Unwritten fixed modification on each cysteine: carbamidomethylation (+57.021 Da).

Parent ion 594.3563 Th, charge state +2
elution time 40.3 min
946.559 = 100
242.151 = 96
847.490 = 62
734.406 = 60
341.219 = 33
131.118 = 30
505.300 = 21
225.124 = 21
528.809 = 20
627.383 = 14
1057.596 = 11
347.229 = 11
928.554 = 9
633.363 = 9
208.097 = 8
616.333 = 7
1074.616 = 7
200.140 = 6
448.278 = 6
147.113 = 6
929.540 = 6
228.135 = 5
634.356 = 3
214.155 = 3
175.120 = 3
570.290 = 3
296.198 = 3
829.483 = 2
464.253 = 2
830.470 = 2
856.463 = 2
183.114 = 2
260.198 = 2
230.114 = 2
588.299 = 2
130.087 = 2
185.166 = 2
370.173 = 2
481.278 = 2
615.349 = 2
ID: IQVITQGTSLK
Chance of being right: 0.99
Modifications: none
Chemical formula: C52H94N14O17
Error: +5.0 ppm
Bond coverage: 10 of 10
Protein: D-3-phosphoglycerate dehydrogenase (PHGDH, O43175)
Residues: 354-364
Precursor neutral mass: 1186.698 Da
Assignments:
946.559 = 100 "y9"
242.151 = 96 "b2"
847.490 = 62 "y8"
734.406 = 60 "y7"
341.219 = 33 "b3"
131.118 = 30 "n/a"
505.300 = 21 "y5"
225.124 = 21 "b2-NH3"
528.809 = 20 "y10-H2O²⁺"
627.383 = 14 "n/a"
1057.596 = 11 "y10-NH3"
347.229 = 11 "y3"
928.554 = 9 "y9-H2O"
633.363 = 9 "y6"
208.097 = 8 "n/a"
616.333 = 7 "y6-NH3"
1074.616 = 7 "y10"
200.140 = 6 "internal-QV-CO"
448.278 = 6 "y4"
147.113 = 6 "y1"
929.540 = 6 "y9-NH3"
228.135 = 5 "internal-QV"
634.356 = 3 "n/a"
214.155 = 3 "a2"
175.120 = 3 "n/a"
570.290 = 3 "n/a"
296.198 = 3 "n/a"
829.483 = 2 "y8-H2O"
464.253 = 2 "n/a"
830.470 = 2 "y8-NH3"
856.463 = 2 "n/a"
183.114 = 2 "n/a"
260.198 = 2 "y2"
230.114 = 2 "internal-TQ"
588.299 = 2 "n/a"
130.087 = 2 "y1-NH3"
185.166 = 2 "n/a"
370.173 = 2 "n/a"
481.278 = 2 "n/a"
615.349 = 2 "y6-H2O"

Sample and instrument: The origin of the sample is Homo sapiens. Frag. method: HCD.